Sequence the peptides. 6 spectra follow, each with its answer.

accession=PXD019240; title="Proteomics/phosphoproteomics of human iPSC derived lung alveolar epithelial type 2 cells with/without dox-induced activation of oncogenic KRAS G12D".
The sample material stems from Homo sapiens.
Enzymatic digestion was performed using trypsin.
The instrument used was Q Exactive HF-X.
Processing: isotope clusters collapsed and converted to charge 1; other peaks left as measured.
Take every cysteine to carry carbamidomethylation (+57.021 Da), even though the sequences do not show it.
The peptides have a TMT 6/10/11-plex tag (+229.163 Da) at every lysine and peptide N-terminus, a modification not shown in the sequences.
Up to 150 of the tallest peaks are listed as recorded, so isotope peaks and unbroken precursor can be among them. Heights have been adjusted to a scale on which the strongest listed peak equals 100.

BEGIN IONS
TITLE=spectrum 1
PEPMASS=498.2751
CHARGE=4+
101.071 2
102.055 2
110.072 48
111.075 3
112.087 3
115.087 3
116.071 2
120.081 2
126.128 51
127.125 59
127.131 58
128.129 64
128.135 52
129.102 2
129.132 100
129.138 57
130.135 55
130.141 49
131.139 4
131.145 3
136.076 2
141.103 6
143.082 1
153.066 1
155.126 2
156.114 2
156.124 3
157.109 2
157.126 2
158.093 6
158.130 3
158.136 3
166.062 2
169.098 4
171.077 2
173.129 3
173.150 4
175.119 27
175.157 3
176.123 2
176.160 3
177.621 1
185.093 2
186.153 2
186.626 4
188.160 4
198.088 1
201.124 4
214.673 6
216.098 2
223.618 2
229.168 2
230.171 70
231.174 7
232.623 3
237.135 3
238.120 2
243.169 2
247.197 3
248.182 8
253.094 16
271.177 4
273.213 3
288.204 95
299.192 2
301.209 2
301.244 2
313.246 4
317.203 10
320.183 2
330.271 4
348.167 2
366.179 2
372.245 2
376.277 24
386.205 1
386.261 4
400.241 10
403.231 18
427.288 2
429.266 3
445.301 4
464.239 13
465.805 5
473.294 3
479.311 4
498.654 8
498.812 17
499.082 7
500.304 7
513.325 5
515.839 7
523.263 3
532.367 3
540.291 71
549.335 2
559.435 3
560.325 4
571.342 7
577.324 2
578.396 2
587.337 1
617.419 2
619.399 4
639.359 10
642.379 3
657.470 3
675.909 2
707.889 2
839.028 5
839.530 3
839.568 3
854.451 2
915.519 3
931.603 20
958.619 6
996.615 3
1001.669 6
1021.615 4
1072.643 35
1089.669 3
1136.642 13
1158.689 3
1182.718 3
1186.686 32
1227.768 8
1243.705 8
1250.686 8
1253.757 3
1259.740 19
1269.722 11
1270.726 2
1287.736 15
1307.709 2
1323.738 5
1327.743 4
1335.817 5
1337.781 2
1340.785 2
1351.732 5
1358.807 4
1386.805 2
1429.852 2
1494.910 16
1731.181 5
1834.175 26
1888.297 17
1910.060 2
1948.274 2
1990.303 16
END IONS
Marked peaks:
175.119	y1
288.204	y2
403.231	y3
540.291	y4
639.359	y5
320.183	y5++
854.451	y7
317.203	b1
464.239	b2
577.324	b3
1021.615	b5
1136.642	b6
1250.686	b7
1351.732	b8
157.109	y1-H2O
158.093	y1-NH3
271.177	y2-NH3
386.205	y3-NH3
523.263	y4-NH3
400.241	b2-CH4SO
513.325	b3-CH4SO
1072.643	b6-CH4SO
1186.686	b7-CH4SO
1287.736	b8-CH4SO
1386.805	b9-CH4SO
1323.738	a8
366.179	internal HDL
560.325	internal SKD
587.337	internal KDN
110.072	immonium H
112.087	immonium R-NH3
230.171	intact tag
126.128	reporter ion
127.125	reporter ion
127.131	reporter ion
128.129	reporter ion
128.135	reporter ion
129.132	reporter ion
129.138	reporter ion
130.135	reporter ion
130.141	reporter ion
131.139	reporter ion
131.145	reporter ion
111.075	immonium H 13C
176.123	y1 13C
231.174	intact tag 13C
Matches:
- SM[Oxidation]LSKDNTVHDLR, 0.99
Matched intensity: 69%
Bonds covered: 11 of 12
From protein: Golgin subfamily A member 3 (GOLGA3, Q08378)
Precursor neutral mass: 1989.071 Da

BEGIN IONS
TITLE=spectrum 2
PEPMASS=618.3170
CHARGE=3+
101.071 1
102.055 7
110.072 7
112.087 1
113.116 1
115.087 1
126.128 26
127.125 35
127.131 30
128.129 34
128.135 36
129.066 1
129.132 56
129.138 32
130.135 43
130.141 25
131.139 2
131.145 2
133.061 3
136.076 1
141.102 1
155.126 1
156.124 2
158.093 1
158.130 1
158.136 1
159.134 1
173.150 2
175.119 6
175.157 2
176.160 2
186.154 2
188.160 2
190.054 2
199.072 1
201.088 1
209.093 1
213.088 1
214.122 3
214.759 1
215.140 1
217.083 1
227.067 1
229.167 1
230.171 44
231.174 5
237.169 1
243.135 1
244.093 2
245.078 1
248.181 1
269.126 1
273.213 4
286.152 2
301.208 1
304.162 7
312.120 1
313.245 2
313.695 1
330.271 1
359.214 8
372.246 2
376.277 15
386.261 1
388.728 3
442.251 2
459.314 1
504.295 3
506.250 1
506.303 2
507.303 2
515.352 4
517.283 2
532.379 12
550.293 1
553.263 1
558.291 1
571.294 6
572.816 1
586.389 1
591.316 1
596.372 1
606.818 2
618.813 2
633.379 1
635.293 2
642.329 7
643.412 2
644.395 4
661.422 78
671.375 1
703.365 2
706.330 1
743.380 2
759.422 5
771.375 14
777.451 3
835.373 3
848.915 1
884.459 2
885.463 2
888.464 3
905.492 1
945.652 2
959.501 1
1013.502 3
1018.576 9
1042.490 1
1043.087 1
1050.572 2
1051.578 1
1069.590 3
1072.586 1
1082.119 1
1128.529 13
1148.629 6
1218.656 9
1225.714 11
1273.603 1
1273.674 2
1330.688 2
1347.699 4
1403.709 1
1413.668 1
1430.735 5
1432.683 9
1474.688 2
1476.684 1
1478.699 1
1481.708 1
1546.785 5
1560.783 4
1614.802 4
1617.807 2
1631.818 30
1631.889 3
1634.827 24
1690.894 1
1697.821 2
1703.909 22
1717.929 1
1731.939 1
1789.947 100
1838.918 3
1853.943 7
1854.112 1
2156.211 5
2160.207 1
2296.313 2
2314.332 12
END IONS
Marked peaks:
376.277	y1
532.379	y2
661.422	y3
388.728	y4++
905.492	y5
1018.576	y6
1218.656	y8
1347.699	y9
359.214	b1
506.250	b2
635.293	b3
706.330	b4
835.373	b5
515.352	y2-NH3
643.412	y3-H2O
644.395	y3-NH3
759.422	y4-NH3
888.464	y5-NH3
1430.735	y10-CH4SO
442.251	b2-CH4SO
571.294	b3-CH4SO
642.329	b4-CH4SO
771.375	b5-CH4SO
884.459	b6-CH4SO
1013.502	b7-CH4SO
1128.529	b8-CH4SO
1413.668	b10-CH4SO
102.055	immonium E
112.087	immonium R-NH3
230.171	intact tag
126.128	reporter ion
127.125	reporter ion
127.131	reporter ion
128.129	reporter ion
128.135	reporter ion
129.132	reporter ion
129.138	reporter ion
130.135	reporter ion
130.141	reporter ion
131.139	reporter ion
131.145	reporter ion
231.174	intact tag 13C
885.463	b6-CH4SO 13C
Matches:
- EM[Oxidation]EAELEDERK, 0.99
Matched intensity: 60%
Bonds covered: 10 of 10
From protein: Myosin-9 (MYH9, P35579)
Precursor neutral mass: 1851.929 Da

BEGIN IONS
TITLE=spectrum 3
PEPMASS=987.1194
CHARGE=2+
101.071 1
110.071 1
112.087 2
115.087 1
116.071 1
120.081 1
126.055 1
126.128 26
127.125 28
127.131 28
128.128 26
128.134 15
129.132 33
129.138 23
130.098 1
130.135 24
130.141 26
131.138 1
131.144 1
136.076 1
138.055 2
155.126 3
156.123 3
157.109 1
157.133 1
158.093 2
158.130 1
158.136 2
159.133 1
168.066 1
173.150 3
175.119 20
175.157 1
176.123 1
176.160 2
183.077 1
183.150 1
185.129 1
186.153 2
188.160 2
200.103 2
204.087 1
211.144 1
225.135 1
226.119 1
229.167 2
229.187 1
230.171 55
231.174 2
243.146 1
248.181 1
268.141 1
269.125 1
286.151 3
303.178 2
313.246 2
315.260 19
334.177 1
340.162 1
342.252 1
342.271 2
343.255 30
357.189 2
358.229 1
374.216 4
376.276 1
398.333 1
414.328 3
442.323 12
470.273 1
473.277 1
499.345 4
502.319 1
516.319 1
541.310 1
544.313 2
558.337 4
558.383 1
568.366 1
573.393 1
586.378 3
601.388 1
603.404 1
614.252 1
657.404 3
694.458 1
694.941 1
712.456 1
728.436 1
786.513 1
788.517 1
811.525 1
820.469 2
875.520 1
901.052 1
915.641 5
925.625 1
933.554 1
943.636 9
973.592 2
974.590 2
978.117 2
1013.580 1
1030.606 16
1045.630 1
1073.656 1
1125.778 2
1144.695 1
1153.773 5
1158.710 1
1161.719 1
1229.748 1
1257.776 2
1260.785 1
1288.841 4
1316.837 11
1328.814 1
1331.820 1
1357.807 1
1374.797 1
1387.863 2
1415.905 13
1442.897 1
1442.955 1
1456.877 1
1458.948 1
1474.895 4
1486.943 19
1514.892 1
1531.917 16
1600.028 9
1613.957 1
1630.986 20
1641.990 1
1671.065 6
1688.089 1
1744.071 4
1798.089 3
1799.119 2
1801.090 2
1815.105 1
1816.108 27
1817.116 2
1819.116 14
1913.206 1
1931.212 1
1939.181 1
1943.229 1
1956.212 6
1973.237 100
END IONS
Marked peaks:
175.119	y1
303.178	y2
374.216	y3
558.337	y5
657.404	y6
820.469	y7
933.554	y8
1030.606	y9
1387.863	y10
1474.895	y11
1531.917	y12
1630.986	y13
343.255	b1
442.323	b2
499.345	b3
586.378	b4
943.636	b5
1153.773	b7
1316.837	b8
1415.905	b9
1486.943	b10
1600.028	b11
1671.065	b12
1799.119	b13
157.109	y1-H2O
158.093	y1-NH3
286.151	y2-NH3
357.189	y3-NH3
470.273	y4-NH3
541.310	y5-NH3
1013.580	y9-NH3
1456.877	y11-H2O
1514.892	y12-NH3
1613.957	y13-NH3
568.366	b4-H2O
925.625	b5-H2O
315.260	a1
414.328	a2
558.383	a4
915.641	a5
1125.778	a7
1288.841	a8
1458.948	a10
978.117	precursor-H2O++
1973.237	precursor
157.133	internal AL-CO
183.150	internal PL-CO
185.129	internal AL
200.103	internal AQ
211.144	internal PL
334.177	internal YVA
473.277	internal PLYV
502.319	internal GSK
544.313	internal PLYVA
601.388	internal VGSK
101.071	immonium Q
112.087	immonium R-NH3
136.076	immonium Y
230.171	intact tag
126.128	reporter ion
127.125	reporter ion
127.131	reporter ion
128.128	reporter ion
128.134	reporter ion
129.132	reporter ion
129.138	reporter ion
130.135	reporter ion
130.141	reporter ion
131.138	reporter ion
131.144	reporter ion
176.123	y1 13C
231.174	intact tag 13C
Matches:
- IVGSKPLYVALAQR, 0.99
Matched intensity: 84%
Bonds covered: 13 of 13
From protein: Polyadenylate-binding protein 4 (PABPC4, Q13310)
Precursor neutral mass: 1972.224 Da

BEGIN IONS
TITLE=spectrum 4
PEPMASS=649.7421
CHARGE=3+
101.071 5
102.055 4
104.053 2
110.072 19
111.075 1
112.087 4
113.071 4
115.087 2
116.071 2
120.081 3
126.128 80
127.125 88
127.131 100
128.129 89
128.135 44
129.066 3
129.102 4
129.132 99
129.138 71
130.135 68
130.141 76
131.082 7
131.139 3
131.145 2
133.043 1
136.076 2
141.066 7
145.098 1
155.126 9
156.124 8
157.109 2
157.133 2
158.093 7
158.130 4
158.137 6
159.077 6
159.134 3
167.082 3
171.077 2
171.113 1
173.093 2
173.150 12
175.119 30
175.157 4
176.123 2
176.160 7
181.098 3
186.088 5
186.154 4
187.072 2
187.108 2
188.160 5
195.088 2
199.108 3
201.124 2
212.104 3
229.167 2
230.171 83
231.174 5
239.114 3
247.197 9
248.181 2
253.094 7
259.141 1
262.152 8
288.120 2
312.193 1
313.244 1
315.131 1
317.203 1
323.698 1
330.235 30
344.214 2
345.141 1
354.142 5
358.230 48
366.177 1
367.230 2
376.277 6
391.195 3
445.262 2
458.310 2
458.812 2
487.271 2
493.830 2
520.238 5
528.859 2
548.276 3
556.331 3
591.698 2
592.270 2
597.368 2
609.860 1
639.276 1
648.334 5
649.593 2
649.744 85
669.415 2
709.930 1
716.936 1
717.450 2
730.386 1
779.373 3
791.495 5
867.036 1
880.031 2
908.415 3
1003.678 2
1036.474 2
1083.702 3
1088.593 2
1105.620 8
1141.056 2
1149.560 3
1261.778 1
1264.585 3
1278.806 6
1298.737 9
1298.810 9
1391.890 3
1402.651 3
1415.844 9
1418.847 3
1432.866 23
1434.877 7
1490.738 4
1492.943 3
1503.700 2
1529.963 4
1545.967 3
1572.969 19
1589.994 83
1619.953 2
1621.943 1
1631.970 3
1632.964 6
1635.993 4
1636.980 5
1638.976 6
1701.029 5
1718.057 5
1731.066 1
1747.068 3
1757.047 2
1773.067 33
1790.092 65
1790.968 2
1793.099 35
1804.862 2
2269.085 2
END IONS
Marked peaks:
175.119	y1
1003.678	y4
1278.806	y6
1391.890	y7
1492.943	y8
1589.994	y9
358.230	b1
556.331	b3
669.415	b4
1415.844	b8
157.109	y1-H2O
158.093	y1-NH3
493.830	y4-NH3++
1261.778	y6-NH3
1572.969	y9-NH3
330.235	a1
649.744	precursor+++
312.193	internal PTI
101.071	immonium Q
112.087	immonium R-NH3
120.081	immonium F
230.171	intact tag
126.128	reporter ion
127.125	reporter ion
127.131	reporter ion
128.129	reporter ion
128.135	reporter ion
129.132	reporter ion
129.138	reporter ion
130.135	reporter ion
130.141	reporter ion
131.139	reporter ion
131.145	reporter ion
176.123	y1 13C
231.174	intact tag 13C
Matches:
- QPTIFQNKKR, 0.99
Matched intensity: 68%
Bonds covered: 7 of 9
From protein: Small ribosomal subunit protein uS17 (RPS11, P62280)
Precursor neutral mass: 1946.204 Da

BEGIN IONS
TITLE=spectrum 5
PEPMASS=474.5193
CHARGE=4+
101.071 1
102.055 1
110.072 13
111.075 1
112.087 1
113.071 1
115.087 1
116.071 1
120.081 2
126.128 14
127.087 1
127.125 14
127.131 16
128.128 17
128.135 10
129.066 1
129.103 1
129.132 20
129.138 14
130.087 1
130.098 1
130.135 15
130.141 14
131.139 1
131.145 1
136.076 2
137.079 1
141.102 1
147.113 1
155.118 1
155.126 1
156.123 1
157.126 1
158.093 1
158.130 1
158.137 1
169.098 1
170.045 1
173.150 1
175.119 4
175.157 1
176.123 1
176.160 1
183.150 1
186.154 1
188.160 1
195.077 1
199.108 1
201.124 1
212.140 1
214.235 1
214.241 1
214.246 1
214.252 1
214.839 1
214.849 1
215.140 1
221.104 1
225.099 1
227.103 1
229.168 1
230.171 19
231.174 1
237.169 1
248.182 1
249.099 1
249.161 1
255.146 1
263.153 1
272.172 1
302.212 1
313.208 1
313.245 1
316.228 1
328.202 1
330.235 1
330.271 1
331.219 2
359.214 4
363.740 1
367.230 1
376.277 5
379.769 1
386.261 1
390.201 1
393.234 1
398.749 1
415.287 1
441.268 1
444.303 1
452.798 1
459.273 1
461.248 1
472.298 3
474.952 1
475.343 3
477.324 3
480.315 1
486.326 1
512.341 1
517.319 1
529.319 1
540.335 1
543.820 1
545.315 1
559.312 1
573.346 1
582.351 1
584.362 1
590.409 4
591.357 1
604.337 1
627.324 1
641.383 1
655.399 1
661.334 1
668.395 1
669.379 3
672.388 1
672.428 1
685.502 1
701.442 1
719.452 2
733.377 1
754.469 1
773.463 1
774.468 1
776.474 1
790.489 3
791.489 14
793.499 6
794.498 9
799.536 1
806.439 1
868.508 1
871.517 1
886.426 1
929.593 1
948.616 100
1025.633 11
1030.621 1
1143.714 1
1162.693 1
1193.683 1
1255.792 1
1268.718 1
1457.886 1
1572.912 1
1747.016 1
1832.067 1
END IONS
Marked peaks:
175.119	y1
272.172	y2
799.536	y5
1025.633	y7
1162.693	y8
604.337	b3
733.377	b4
158.093	y1-NH3
255.146	y2-NH3
573.346	y8-NH3++
441.268	b2-CH4SO
540.335	b3-CH4SO
669.379	b4-CH4SO
806.439	b5-CH4SO
101.071	immonium Q
102.055	immonium E
110.072	immonium H
112.087	immonium R-NH3
230.171	intact tag
126.128	reporter ion
127.125	reporter ion
127.131	reporter ion
128.128	reporter ion
128.135	reporter ion
129.132	reporter ion
129.138	reporter ion
130.135	reporter ion
130.141	reporter ion
131.139	reporter ion
131.145	reporter ion
111.075	immonium H 13C
176.123	y1 13C
231.174	intact tag 13C
Matches:
- M[Oxidation]QVEHPEKAVPR, 0.90
Matched intensity: 48%
Bonds covered: 6 of 11
From protein: Procollagen galactosyltransferase 1 (COLGALT1, Q8NBJ5)
Precursor neutral mass: 1894.048 Da

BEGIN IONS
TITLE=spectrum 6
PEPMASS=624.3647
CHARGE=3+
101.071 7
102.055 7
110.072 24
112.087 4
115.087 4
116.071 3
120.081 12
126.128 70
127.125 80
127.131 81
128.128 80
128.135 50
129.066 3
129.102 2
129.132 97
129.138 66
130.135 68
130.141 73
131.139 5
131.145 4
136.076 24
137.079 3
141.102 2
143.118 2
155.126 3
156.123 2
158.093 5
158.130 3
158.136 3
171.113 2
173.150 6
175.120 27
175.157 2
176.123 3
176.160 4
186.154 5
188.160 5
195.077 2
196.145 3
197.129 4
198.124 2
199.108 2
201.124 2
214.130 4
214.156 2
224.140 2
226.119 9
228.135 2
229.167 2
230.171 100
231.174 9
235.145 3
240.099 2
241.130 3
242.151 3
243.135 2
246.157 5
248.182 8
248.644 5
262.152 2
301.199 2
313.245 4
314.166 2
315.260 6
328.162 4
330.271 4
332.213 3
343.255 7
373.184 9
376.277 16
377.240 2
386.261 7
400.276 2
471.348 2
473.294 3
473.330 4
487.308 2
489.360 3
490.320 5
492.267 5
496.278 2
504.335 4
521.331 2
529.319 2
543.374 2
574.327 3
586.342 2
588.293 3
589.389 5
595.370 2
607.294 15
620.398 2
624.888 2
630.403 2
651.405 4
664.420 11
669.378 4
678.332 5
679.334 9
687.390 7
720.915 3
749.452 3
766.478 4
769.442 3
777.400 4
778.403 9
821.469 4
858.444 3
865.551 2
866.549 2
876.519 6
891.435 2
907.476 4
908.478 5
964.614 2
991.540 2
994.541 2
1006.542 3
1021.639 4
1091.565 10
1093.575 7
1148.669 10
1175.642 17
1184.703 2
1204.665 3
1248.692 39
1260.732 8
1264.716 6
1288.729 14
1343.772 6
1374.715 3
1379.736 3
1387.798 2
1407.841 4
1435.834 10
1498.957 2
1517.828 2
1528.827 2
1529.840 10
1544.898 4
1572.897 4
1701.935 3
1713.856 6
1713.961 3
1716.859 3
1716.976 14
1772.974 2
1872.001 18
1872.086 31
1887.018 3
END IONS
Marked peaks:
175.120	y1
246.157	y2
766.478	y4
865.551	y5
964.614	y6
1021.639	y7
1184.703	y8
1528.827	y12
343.255	b1
400.276	b2
529.319	b3
586.342	b4
687.390	b5
907.476	b7
1006.542	b8
158.093	y1-NH3
749.452	y4-NH3
669.378	b5-H2O
315.260	a1
102.055	immonium E
112.087	immonium R-NH3
136.076	immonium Y
230.171	intact tag
126.128	reporter ion
127.125	reporter ion
127.131	reporter ion
128.128	reporter ion
128.135	reporter ion
129.132	reporter ion
129.138	reporter ion
130.135	reporter ion
130.141	reporter ion
131.139	reporter ion
131.145	reporter ion
137.079	immonium Y 13C
176.123	y1 13C
231.174	intact tag 13C
866.549	y5 13C
Matches:
- IGEGTYGVVYKAR, 0.90
Matched intensity: 61%
Bonds covered: 11 of 12
From protein: Cyclin-dependent kinase 2 (CDK2, P24941)
Precursor neutral mass: 1870.072 Da